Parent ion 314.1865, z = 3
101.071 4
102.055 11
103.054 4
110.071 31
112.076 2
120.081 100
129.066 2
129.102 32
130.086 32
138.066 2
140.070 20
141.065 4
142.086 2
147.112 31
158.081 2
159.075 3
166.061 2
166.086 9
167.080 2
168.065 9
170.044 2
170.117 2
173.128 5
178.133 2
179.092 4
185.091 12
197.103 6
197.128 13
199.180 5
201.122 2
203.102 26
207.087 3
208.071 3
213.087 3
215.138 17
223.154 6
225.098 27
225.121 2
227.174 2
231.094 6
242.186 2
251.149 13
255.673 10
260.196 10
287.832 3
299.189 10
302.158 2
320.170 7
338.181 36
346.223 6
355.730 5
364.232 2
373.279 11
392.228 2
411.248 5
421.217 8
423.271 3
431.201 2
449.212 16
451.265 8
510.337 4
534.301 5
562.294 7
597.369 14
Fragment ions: y1 +K = 147.112, y2 +L = 260.196, y3 +L = 373.279, y4 +H = 510.337, y4++ = 255.673, y5 +S = 597.369, y5++ = 299.189, y6++ +L = 355.730, b2 +TE = 231.094, y1-H2O = 129.102, y1-NH3 = 130.086, y2-H2O = 242.186, y7-H2O++ = 411.248, b2-H2O = 213.087, a2 = 203.102, internal LSH-H2O = 320.170, internal LSH = 338.181, internal HLL = 364.232, internal LSHL = 451.265, immonium E = 102.055, immonium H = 110.071
Ranking:
1. TELSHLLK | confident
Mods: none
Monoisotopic mass: 939.5389 Da
Share of listed intensity explained: 46%
Bond coverage: 6 of 7
Neutral mass: 939.538 Da
Residues the ladder does not order: T1-E2

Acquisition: Cleavage enzyme: trypsin. Tandem mass spectra were obtained on Q Exactive by means of HCD fragmentation.